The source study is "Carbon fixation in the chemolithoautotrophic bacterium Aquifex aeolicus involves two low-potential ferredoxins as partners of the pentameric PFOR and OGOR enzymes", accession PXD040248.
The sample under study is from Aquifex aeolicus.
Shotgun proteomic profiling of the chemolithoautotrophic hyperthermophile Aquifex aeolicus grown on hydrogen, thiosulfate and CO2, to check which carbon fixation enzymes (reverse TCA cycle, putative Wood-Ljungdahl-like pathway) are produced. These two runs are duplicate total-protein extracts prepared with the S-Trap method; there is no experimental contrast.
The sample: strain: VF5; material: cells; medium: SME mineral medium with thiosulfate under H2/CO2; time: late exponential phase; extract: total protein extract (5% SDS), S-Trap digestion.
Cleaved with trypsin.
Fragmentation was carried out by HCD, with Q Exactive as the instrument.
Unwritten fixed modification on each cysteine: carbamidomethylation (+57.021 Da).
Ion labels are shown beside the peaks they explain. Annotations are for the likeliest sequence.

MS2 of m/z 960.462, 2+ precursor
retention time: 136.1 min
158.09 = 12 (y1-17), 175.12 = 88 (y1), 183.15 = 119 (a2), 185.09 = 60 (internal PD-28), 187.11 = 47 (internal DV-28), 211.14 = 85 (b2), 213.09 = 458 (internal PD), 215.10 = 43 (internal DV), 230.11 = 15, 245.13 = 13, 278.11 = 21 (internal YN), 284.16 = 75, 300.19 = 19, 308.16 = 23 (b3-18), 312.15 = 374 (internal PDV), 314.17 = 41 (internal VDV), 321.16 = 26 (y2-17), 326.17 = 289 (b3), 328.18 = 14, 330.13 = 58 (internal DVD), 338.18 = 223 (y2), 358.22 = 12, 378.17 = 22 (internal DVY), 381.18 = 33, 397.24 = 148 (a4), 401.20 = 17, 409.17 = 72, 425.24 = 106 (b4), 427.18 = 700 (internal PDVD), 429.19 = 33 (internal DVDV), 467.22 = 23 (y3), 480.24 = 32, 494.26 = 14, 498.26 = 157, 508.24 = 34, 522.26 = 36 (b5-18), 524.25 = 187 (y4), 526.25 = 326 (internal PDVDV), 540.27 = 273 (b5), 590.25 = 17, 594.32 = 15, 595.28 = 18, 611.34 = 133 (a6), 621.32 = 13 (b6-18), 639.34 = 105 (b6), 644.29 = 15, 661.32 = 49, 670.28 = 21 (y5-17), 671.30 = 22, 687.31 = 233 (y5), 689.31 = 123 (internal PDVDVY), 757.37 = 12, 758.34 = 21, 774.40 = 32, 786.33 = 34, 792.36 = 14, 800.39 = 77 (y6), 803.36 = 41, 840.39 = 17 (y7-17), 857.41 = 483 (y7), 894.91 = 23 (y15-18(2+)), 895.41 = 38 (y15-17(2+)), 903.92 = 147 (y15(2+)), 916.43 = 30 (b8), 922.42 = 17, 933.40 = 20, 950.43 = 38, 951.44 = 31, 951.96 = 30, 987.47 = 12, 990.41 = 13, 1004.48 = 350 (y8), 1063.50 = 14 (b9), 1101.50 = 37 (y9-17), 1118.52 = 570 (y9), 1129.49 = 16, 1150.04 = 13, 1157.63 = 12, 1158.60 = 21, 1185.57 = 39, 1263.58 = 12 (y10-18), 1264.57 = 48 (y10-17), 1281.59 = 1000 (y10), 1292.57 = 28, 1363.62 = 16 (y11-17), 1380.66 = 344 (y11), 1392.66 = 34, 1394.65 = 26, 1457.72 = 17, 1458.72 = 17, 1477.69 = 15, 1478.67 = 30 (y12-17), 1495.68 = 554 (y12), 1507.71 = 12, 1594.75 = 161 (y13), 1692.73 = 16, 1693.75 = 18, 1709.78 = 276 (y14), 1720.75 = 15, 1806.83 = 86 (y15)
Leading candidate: IPDVDVYNFGLYGEYR - almost certain, 99%
Modifications: none; Calculated monoisotopic mass: 1918.9101 Da; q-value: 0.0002; Taxon: Aquifex aeolicus; Termini: one end was not made by the enzyme; Order taken from the database: none